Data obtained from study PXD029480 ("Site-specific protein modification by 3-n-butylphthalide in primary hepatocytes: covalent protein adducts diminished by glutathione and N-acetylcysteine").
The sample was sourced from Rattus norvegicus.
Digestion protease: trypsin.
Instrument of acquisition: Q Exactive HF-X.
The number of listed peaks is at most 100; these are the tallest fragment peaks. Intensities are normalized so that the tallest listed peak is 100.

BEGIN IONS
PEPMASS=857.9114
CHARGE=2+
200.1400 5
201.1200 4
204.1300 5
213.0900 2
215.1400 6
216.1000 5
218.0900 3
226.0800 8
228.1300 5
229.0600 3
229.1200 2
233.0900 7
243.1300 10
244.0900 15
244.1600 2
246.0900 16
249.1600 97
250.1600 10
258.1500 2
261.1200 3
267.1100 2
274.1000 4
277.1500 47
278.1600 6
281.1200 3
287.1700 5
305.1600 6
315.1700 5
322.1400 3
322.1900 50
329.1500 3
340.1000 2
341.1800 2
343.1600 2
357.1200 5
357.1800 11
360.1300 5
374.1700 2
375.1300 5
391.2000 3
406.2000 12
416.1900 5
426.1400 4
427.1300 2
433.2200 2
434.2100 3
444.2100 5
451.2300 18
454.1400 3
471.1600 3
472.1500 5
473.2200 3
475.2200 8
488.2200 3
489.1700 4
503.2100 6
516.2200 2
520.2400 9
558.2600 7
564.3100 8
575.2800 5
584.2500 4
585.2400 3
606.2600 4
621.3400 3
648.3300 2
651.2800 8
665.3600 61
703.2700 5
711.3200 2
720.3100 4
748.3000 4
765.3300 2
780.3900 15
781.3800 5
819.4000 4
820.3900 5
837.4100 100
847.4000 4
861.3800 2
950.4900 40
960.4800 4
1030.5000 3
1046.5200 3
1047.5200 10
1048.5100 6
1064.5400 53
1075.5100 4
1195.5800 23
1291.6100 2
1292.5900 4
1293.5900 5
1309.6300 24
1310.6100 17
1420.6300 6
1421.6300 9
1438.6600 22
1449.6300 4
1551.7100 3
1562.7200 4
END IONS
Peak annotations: 322.1900 (y2 +FR), 451.2300 (y3 +E), 564.3100 (y4 +I), 665.3600 (y5 +T), 780.3900 (y6 +D), 837.4100 (y7 +G), 950.4900 (y8 +I), 1064.5400 (y9 +N), 1195.5800 (y10 +M), 1309.6300 (y11 +N), 1438.6600 (y12 +E), 277.1500 (b2 +YL), 406.2000 (b3 +E), 520.2400 (b4 +N), 651.2800 (b5 +M), 765.3300 (b6 +N), 305.1600 (y2-NH3), 433.2200 (y3-H2O), 434.2100 (y3-NH3), 648.3300 (y5-NH3), 819.4000 (y7-H2O), 820.3900 (y7-NH3), 1046.5200 (y9-H2O), 1047.5200 (y9-NH3), 1291.6100 (y11-H2O), 1292.5900 (y11-NH3), 1420.6300 (y12-H2O), 1421.6300 (y12-NH3), 711.3200 (y12-NH3++), 503.2100 (b4-NH3), 748.3000 (b6-NH3), 861.3800 (b7-NH3), 249.1600 (a2), 215.1400 (int. TI), 246.0900 (int. NM), 357.1800 (int. LEN), 473.2200 (int. NMNI), 488.2200 (int. LENM), 1293.5900 (y11-NH3 isotope)
Putative peptide: YLENMNIGDTIEFR
Posterior probability: 0.99
Modified residues: none | Theoretical neutral mass: 1713.8032 Da | Matched intensity: 72% | Backbone bonds with an ion: 11 of 13 | Protein match: NADH-cytochrome b5 reductase 3 (Cyb5r3, P20070) | Protein's organism: Rattus norvegicus | Observed mass: 1713.808 Da